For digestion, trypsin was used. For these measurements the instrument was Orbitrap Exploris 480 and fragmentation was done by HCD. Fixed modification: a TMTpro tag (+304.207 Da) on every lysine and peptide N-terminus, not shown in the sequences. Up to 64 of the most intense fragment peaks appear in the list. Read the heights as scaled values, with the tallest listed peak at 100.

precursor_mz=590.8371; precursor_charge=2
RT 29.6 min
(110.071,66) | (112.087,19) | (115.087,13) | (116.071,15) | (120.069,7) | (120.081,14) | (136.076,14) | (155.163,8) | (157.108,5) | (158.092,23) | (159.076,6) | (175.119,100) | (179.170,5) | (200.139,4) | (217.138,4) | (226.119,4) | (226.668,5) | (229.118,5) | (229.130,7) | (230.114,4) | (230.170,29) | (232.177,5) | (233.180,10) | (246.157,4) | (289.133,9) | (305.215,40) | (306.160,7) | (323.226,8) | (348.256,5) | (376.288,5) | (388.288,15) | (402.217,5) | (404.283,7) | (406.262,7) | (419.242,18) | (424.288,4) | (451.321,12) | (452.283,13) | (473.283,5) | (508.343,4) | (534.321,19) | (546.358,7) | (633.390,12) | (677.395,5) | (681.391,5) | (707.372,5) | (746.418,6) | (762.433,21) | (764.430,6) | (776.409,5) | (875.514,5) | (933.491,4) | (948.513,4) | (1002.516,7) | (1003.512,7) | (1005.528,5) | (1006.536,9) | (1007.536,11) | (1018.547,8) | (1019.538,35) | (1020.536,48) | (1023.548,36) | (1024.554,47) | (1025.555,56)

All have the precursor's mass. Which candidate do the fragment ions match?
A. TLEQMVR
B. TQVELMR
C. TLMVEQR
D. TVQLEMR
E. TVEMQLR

It is B, TQVELMR.

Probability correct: 0.99
Peak annotations:
y1	175.119
whole tag	305.215
y1-NH3	158.092
b4	762.433
Imm-R-NH3	112.087
b2	534.321
y3	419.242
b3	633.390
y2-NH3	289.133
b1	406.262
y2	306.160
y3-NH3	402.217
y1-H2O	157.108
b5	875.514